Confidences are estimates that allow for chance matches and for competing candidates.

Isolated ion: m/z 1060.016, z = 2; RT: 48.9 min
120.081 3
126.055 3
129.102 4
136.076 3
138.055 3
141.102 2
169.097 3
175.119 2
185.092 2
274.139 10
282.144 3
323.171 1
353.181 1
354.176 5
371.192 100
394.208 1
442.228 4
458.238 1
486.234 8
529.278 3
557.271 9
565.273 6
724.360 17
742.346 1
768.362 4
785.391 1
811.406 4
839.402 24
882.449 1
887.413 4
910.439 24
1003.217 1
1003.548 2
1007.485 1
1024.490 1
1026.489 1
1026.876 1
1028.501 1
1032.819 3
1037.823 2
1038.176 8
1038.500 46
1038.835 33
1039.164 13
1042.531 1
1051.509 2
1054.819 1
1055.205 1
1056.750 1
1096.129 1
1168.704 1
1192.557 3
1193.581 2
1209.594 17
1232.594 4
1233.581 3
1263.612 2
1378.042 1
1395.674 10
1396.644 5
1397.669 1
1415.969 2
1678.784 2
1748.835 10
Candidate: APPGAYPGQAPPGAYPGQAPPSA
Confidence: confident
PTMs: none | Elemental formula: C97H139N25O29 | Monoisotopic mass: 2118.0171 Da | Residues whose order the peaks leave open: A1-P2, P3-G4, P7-Q9, P12-A14, P16-Q18, P21-A23
Peak identities: {"136.076": "immonium Y", "141.102": "a2", "169.097": "b2", "185.092": "int PS", "274.139": "y3", "282.144": "int PPS", "323.171": "b4", "353.181": "y4-H2O", "354.176": "int PGQA", "371.192": "y4", "394.208": "b5", "442.228": "y5", "486.234": "int PPGAY", "529.278": "a6", "557.271": "b6", "724.360": "y8", "811.406": "a9", "839.402": "b9", "882.449": "a10", "910.439": "b10", "1007.485": "b11", "1051.509": "p-NH3(2+)", "1192.557": "y13-NH3", "1209.594": "y13", "1232.594": "b14", "1395.674": "b15", "1748.835": "b19"}

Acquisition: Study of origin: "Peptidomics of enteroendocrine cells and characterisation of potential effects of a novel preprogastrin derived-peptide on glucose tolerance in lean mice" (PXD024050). Biological source: Mus musculus. Protease treatment was omitted before the peptides were measured. Tandem mass spectra were obtained on Q Exactive.